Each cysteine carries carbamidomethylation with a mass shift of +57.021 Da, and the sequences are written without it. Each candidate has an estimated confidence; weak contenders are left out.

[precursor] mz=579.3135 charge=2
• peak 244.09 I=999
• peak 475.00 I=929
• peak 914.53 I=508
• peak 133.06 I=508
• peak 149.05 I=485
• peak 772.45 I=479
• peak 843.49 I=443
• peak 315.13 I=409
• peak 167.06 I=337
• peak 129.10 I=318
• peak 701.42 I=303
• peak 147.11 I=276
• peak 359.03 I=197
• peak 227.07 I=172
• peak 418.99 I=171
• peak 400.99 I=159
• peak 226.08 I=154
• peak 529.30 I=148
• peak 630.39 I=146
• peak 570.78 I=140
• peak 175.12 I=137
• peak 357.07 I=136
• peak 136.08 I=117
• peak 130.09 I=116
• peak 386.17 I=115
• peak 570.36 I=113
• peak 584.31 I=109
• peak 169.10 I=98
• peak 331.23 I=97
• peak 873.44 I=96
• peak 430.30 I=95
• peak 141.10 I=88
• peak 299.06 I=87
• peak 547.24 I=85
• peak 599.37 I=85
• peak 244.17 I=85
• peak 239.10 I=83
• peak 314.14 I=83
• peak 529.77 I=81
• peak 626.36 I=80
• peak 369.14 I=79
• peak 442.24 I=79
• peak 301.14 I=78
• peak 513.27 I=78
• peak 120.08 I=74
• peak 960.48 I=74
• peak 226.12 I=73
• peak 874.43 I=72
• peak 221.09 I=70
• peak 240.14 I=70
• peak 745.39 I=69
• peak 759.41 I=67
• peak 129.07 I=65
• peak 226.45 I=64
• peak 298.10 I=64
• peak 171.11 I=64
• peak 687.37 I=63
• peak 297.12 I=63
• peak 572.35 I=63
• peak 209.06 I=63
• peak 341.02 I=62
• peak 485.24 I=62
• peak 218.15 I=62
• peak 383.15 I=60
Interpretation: DQAAAAAEVLAK
Confidence in the match: firm, 99%
Lower-ranked matches: none
Calculated mass: 1156.6088 Da
Bonds covered: 9 of 11
Precursor neutral mass: 1156.612 Da
Order not fixed by the main ion series: D1-Q2, A7-E8
Assigned peaks: y1-H2O 129.10; y1-NH3 130.09; y1 147.11; y2 218.15; b2-H2O 226.08; b2-NH3 227.07; b2 244.09; b3-H2O 297.12; b3-NH3 298.10; b3 315.13; y3 331.23; b4-NH3 369.14; b4 386.17; y4 430.30; y6 630.39; y7 701.42; y8 772.45; y9 843.49; y10 914.53

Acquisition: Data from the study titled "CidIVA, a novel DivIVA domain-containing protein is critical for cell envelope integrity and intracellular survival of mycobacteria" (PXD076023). FLAG immunoprecipitation from cell lysates; reduction with TCEP, alkylation with iodoacetamide, trypsin digestion 16 h at 37 °C, C18 cleanup; LC-MS/MS on Orbitrap, Proteome Discoverer results. Experimental condition: organism: Mycobacterium smegmatis; material: cell lysate immunoprecipitate; treatment: anti-FLAG pull-down; time: 12 h growth. Cleavage enzyme: trypsin. Mass spectrometer orbitrap, fragmentation HCD.